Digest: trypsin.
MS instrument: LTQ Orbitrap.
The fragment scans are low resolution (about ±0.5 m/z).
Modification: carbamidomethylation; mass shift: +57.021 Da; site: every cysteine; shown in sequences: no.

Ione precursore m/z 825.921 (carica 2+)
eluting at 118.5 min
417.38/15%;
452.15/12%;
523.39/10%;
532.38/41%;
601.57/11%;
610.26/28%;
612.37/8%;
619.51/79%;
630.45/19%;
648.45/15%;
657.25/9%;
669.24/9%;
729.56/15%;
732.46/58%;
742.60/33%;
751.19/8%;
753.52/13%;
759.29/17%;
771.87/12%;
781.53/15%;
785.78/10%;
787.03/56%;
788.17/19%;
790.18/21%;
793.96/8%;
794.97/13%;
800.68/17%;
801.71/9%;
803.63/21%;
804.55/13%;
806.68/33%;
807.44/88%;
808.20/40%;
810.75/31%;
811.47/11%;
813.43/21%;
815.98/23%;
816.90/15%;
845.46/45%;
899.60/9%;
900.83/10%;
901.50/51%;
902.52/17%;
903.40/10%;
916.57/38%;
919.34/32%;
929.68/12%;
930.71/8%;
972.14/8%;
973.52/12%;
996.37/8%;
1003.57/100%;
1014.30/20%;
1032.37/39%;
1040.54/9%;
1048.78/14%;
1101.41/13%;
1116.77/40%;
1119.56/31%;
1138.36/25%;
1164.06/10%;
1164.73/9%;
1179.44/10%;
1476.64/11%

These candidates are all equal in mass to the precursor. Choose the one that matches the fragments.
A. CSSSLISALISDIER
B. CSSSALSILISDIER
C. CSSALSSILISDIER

The answer is A. Matches among the b and y ions: 14 for A, 11 for B and 11 for C.

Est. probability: 99%
Annotated peaks:
- 417.38: y3
- 532.38: y4
- 619.51: y5
- 630.45: b6-H2O
- 648.45: b6
- 732.46: y6
- 845.46: y7
- 899.60: y8-NH3
- 901.50: b9-H2O
- 902.52: b9-H2O M+1
- 916.57: y8
- 919.34: b9
- 1003.57: y9
- 1032.37: b10
- 1116.77: y10
- 1119.56: b11
- 1476.64: b14